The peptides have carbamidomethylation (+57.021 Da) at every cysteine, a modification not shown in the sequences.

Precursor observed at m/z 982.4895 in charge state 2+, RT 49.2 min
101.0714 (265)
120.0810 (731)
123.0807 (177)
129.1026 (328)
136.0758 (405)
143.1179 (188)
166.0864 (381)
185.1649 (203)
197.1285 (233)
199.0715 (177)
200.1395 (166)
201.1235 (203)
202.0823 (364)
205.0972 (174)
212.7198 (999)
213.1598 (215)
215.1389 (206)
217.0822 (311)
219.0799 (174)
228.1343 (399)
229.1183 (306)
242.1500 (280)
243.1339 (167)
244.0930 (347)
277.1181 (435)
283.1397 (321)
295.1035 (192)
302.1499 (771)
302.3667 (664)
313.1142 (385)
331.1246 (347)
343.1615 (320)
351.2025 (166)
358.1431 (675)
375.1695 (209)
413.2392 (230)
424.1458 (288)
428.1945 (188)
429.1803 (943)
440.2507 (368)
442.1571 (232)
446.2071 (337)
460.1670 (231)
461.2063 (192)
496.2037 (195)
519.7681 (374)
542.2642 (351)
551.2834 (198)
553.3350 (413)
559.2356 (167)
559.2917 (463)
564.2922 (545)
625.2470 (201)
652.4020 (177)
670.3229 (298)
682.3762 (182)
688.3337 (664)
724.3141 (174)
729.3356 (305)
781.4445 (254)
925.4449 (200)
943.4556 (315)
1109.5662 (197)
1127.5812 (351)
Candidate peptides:
  QVM[+15.9949]ALEPASIAIVENSEF	very high
Elemental formula: C86H138N20O30S | Calculated mass: 1962.9608 Da | Share of listed intensity explained: 51% | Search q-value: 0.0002 | Cleavage: one end was not made by the enzyme
Ions assigned: {"y1": 166.0864, "y4": 496.2037, "y5": 625.2470, "y6": 724.3141, "b2": 228.1343, "b3": 375.1695, "b4": 446.2071, "b5": 559.2917, "b6": 688.3337, "b9": 943.4556, "b11": 1127.5812, "y2-18": 277.1181, "b3-17": 358.1431, "b4-18": 428.1945, "b4-17": 429.1803, "b5-17": 542.2642, "b6-18": 670.3229, "b9-18": 925.4449, "b11-18": 1109.5662, "a1": 101.0714, "a2": 200.1395, "int(ENS-18)": 313.1142, "int(ENS)": 331.1246, "int(VEN)": 343.1615, "int(AIVE)": 413.2392, "int(PASIA)": 440.2507, "int(ENSE)": 460.1670, "int(M[+15.9949]ALE)": 461.2063, "int(PASIAI)": 553.3350, "Imm-F": 120.0810}

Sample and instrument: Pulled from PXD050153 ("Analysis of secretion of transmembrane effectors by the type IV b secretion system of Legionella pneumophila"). Material from Legionella pneumophila was analysed. The proteins had been digested by trypsin. Fragmentation: HCD; instrument: Q Exactive.